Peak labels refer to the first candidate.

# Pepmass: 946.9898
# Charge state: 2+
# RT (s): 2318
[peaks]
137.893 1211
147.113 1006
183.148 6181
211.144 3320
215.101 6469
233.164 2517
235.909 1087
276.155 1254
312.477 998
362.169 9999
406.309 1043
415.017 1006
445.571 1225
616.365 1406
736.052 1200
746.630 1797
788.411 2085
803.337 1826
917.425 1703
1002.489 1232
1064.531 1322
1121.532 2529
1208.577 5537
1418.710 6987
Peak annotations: y1 at 147.113, y2 at 276.155, y5 at 616.365, y7 at 788.411, y9 at 1064.531, y11 at 1208.577, y13 at 1418.710, b2 at 215.101, b3 at 362.169, int. IP-CO at 183.148, int. IP at 211.144
Interpretation: VDFIPISGFEGDNLIEK, 0.99
PTMs: none
Elemental formula: C87H133N19O28
Precursor error: +4.4 ppm
Matched intensity: 70%
Bond coverage: 9 of 16
Organism: Plasmodium falciparum
Neutral mass: 1891.965 Da
Residues the ladder does not order: V1-D2, P5-I6, S7-G8, F9-E10, G11-D12, N13-I15

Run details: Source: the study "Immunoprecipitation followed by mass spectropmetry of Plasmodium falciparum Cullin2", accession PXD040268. Sample from Plasmodium falciparum 3D7. The sample: material: asexual blood-stage parasites (saponin-isolated); extract: anti-HA immunoprecipitate. Digestion enzyme: trypsin. MS instrument: Q Exactive HF | fragmentation: HCD.